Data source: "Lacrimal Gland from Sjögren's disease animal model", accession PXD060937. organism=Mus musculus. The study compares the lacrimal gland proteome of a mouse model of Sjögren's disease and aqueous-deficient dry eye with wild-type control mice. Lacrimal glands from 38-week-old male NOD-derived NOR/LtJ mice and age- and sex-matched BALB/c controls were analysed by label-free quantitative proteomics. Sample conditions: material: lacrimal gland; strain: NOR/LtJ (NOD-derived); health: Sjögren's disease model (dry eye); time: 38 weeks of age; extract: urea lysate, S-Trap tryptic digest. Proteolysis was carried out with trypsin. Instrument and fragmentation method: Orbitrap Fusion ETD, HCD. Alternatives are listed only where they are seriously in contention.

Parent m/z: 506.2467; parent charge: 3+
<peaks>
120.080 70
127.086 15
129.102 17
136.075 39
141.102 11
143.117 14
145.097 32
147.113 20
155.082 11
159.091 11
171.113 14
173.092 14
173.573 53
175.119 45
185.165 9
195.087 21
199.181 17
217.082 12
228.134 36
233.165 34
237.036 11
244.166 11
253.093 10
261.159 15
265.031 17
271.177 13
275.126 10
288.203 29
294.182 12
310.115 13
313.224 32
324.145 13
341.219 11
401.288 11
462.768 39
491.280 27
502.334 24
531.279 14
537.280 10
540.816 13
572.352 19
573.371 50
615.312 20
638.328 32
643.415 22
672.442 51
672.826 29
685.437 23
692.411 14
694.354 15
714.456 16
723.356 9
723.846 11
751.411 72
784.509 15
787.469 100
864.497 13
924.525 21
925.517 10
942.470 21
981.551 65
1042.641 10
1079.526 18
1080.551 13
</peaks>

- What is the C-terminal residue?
  Arginine, written R.

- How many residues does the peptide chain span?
  It has 14 residues.

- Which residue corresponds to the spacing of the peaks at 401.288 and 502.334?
  A residue mass of 101.048, that of threonine (T), matches the observed gap of 101.046.

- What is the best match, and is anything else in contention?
  ATDC(mmts)VGHDVATLLR
Certainty: very strong

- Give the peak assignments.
  m/z 143.12: internal VA-CO
m/z 145.10: a2
m/z 155.08: b2-H2O
m/z 171.11: internal VA
m/z 173.09: b2
m/z 175.12: y1
m/z 195.09: internal GH
m/z 217.08: internal TD
m/z 237.04: internal DC(mmts)-CO
m/z 253.09: internal HD
m/z 265.03: internal DC(mmts)
m/z 271.18: y2-NH3
m/z 288.20: y2
m/z 310.12: internal GHD
m/z 401.29: y3
m/z 462.77: y8++
m/z 491.28: y9++
m/z 502.33: y4
m/z 540.82: y10++
m/z 573.37: y5
m/z 615.31: y11++
m/z 672.44: y6
m/z 672.83: y12++
m/z 723.36: y13++
m/z 787.47: y7
m/z 924.53: y8
m/z 981.55: y9

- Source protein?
  Hexokinase-1 (Hk1, P17710), residues 681 to 694.

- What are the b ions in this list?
  b2.